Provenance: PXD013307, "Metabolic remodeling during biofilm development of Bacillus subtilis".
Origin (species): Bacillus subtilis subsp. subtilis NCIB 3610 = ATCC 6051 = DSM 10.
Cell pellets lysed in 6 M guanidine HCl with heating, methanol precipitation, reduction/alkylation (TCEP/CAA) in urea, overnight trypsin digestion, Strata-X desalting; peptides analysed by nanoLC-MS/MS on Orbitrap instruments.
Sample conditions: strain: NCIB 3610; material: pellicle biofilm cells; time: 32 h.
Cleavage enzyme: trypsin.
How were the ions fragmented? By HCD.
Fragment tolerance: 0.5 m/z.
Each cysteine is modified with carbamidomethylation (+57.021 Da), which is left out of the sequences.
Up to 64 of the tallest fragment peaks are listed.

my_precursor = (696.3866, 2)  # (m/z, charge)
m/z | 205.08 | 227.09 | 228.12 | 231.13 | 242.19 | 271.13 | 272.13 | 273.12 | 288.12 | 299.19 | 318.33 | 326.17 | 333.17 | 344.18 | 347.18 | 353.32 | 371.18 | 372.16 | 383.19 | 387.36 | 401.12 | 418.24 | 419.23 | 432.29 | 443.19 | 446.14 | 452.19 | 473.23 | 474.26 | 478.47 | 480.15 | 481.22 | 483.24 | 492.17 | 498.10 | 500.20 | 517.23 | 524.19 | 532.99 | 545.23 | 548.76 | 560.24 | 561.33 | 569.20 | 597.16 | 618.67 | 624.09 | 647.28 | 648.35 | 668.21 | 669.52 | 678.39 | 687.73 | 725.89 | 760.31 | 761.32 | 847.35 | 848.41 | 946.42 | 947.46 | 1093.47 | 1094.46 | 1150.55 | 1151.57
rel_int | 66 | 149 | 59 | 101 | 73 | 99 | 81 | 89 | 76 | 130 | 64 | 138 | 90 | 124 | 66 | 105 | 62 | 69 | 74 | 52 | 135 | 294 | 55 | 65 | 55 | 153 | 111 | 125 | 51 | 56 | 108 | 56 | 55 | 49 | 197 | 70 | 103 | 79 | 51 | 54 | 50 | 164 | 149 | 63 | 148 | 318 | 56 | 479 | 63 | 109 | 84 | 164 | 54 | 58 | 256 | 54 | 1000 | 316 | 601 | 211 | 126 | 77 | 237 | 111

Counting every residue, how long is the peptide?
It contains 14 residues.

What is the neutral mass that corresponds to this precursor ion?
In daltons, 1390.759, from (m/z − 1.00728) × 2.

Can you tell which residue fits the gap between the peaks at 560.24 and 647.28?
Here the gap is 87.04, a match for serine (S) with its residue mass of 87.03.

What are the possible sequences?
AGLGFVSLSSGLQR
Assignment confidence: firm
Lower-ranked matches: none close

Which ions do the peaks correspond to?
473.23,y4
560.24,y5
647.28,y6
760.31,y7
847.35,y8
946.42,y9
1093.47,y10
1150.55,y11
242.19,b3
299.19,b4
446.14,b5
545.23,b6
271.13,a4
418.24,a5
517.23,a6
474.26,y4+i
648.35,y6+i
761.32,y7+i
848.41,y8+i
947.46,y9+i
1094.46,y10+i
1151.57,y11+i

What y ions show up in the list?
y4, y5, y6, y7, y8, y9, y10 and y11.